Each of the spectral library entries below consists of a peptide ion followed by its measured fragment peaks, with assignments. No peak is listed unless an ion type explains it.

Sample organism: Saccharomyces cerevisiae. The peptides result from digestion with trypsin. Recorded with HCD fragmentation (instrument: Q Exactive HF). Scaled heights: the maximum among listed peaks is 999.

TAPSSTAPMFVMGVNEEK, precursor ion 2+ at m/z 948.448
mz[129.103]=55 [y1-H2O] mz[145.097]=118 [a2] mz[147.113]=61 [y1] mz[157.097]=131 [int GV] mz[167.082]=77 [int PS-H2O]
mz[169.097]=51 [int AP] mz[173.092]=85 [b2] mz[185.092]=249 [int PS] mz[254.114]=225 [int PSS-H2O] mz[256.129]=66 [int APS]
mz[270.144]=57 [b3] mz[272.124]=106 [int PSS] mz[376.169]=94 [int PMF] mz[416.216]=105 [a5] mz[426.199]=226 [b5-H2O]
mz[444.210]=143 [b5] mz[475.239]=75 [int PMFV] mz[519.241]=205 [y4] mz[527.246]=60 [b6-H2O] mz[598.284]=94 [b7-H2O]
mz[618.311]=55 [y5] mz[640.802]=82 [y11^2+] mz[663.299]=61 [int PMFVMG] mz[675.331]=264 [y6] mz[806.372]=262 [y7]
mz[862.405]=62 [y16^2+] mz[905.442]=131 [y8] mz[1052.512]=136 [y9] mz[1183.552]=57 [y10] mz[1263.586]=48 [y11-NH3]
mz[1280.602]=999 [y11] mz[1351.640]=156 [y12] mz[1452.685]=60 [y13] mz[1539.731]=48 [y14]
Reliability: 99%

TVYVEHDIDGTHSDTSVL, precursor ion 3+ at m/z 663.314
mz[110.072]=330 [Imm-H] mz[132.102]=999 [y1] mz[136.076]=258 [Imm-Y] mz[173.129]=902 [a2] mz[201.124]=393 [b2]
mz[231.171]=86 [y2] mz[235.144]=146 [int VY-CO] mz[263.139]=108 [int VY] mz[364.186]=314 [b3] mz[392.182]=50 [int YVE]
mz[463.255]=54 [b4] mz[481.207]=42 [int VEHD] mz[684.316]=87 [b12^2+] mz[727.835]=73 [b13^2+] mz[729.363]=48 [b6]
mz[776.334]=76 [b14-H2O^2+] mz[785.345]=207 [b14^2+] mz[826.862]=139 [b15-H2O^2+] mz[835.868]=54 [b15^2+] mz[844.382]=84 [b7]
mz[870.376]=242 [b16-H2O^2+] mz[879.380]=62 [b16^2+] mz[957.463]=41 [b8] mz[1072.498]=95 [b9] mz[1212.549]=62 [b11-H2O]
Reliability: 99%